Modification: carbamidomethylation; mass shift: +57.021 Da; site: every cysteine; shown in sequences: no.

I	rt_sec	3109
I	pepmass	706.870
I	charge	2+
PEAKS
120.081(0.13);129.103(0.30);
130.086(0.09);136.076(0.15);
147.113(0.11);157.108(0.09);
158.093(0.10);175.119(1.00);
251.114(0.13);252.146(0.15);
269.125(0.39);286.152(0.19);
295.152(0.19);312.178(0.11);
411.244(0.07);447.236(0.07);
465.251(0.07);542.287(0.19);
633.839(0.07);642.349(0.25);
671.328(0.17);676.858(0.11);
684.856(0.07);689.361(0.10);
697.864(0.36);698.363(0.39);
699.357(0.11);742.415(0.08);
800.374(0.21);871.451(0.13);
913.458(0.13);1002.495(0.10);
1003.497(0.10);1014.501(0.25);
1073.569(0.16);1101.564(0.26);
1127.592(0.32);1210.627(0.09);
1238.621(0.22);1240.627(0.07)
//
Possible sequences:
#1 ERLTIEEMVHR, 0.99
PTMs: none
Chemical formula: C59H101N19O19S
Intensity explained: 77%
Backbone bonds with an ion: 10 of 10
Neutral mass: 1411.725 Da
Stretches of unproven order: none
Identified fragments: y1-H2O (157.108); y1-NH3 (158.093); y1 (175.119); b2-NH3 (269.125); b2 (286.152); y2-NH3 (295.152); y2 (312.178); y3 (411.244); y4 (542.287); y10-NH3++ (633.839); y10++ (642.349); y5 (671.328); p-H2O++ (697.864); p-NH3++ (698.363); b6 (742.415); y6 (800.374); b7 (871.451); y7 (913.458); b8 (1002.495); b8 isotope (1003.497); y8 (1014.501); a9 (1073.569); b9 (1101.564); y9 (1127.592); a10 (1210.627); b10 (1238.621)

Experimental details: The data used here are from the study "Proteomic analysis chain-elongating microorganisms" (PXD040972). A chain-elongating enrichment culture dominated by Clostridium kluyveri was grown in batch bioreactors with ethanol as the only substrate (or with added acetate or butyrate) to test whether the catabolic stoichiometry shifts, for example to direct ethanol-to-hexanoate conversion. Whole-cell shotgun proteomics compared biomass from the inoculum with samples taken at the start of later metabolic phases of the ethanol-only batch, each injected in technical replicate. The sample: organism: Clostridium kluyveri-dominated enrichment culture; material: cell pellet; medium: mineral medium. Digestion: trypsin. MS/MS on Q Exactive, fragmentation by HCD.